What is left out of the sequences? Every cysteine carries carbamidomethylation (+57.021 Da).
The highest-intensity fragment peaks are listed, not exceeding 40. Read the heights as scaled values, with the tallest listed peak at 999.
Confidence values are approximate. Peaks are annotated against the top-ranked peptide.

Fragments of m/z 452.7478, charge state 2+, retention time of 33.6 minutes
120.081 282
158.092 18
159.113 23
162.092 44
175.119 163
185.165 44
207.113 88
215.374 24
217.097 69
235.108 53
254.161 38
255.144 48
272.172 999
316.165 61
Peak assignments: Imm-F 120.081, y1-NH3 158.092, y1 175.119, a2 207.113, b2-H2O 217.097, b2 235.108, y2-H2O 254.161, y2-NH3 255.144, y2 272.172, b3-H2O 316.165
Peptide candidates:
* FSVIADPR (70%)

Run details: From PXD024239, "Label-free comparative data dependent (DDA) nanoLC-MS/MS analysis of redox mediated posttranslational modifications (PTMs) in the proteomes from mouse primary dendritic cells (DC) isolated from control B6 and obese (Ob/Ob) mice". Organism(s): Mus musculus. The study asks whether obesity and type 2 diabetes-like metabolic conditions increase glycation, glycoxidation and carbonylation of proteins in antigen presenting cells. Dendritic cells were isolated from leptin-deficient Ob/Ob mice and age-matched C57BL/6 controls in biological triplicates, and label-free bottom-up proteomics mapped redox-mediated post-translational modifications. Proteins were proteolysed with trypsin. Data were collected on Q Exactive HF.